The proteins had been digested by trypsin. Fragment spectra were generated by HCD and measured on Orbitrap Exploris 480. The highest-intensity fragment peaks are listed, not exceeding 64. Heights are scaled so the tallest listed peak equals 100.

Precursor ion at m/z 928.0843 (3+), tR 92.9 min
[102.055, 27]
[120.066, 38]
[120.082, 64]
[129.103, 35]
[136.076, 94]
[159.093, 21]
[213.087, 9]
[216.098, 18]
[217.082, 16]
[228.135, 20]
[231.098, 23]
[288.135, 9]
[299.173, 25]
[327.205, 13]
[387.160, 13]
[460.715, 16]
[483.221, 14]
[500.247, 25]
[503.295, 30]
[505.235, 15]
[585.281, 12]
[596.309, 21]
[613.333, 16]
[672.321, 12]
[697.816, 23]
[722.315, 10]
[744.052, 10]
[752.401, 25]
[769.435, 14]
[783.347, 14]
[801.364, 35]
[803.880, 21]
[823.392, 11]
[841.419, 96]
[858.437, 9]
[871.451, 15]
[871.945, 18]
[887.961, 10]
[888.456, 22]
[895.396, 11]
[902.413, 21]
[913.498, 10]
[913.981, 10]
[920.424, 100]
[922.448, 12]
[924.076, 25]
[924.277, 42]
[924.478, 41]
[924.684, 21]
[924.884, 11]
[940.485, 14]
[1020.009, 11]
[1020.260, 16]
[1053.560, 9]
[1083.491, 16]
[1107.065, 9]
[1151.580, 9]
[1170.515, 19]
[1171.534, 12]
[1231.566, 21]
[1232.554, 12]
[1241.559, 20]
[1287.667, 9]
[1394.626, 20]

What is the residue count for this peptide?
The peptide is 25 residues long.

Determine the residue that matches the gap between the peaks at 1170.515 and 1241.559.
The peaks are 71.044 apart, matching alanine (A) with residue mass 71.037.

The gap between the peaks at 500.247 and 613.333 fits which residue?
The peaks are 113.086 apart, matching leucine or isoleucine (L/I) with residue mass 113.084.

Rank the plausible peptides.
NTGNLLGVC[+57.0215]GMNYFASYPTKEESET
ID confidence: 99%

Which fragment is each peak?
120.066: y1
722.315: y6
920.424: y8
460.715: y8++
1083.491: y9
1170.515: y10
1241.559: y11
216.098: b2
387.160: b4
500.247: b5
613.333: b6
769.435: b8
1231.566: b12
1394.626: b13
102.055: y1-H2O
231.098: y2-H2O
902.413: y8-H2O
483.221: b5-NH3
596.309: b6-NH3
752.401: b8-NH3
217.082: int ES
228.135: int NL
327.205: int PTK
672.321: int PTKEES
120.082: imm(F)
136.076: imm(Y)

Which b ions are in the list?
b2, b4, b5, b6, b8, b12 and b13.

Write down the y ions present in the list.
y1, y6, y8, y9, y10 and y11.

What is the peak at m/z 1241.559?
The ion at m/z 1241.559 is y11, corresponding to the last 11 residues (ASYPTKEESET), charge 1+.

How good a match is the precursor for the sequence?
A theoretical m/z of 928.0827 puts the error at +1.8 ppm.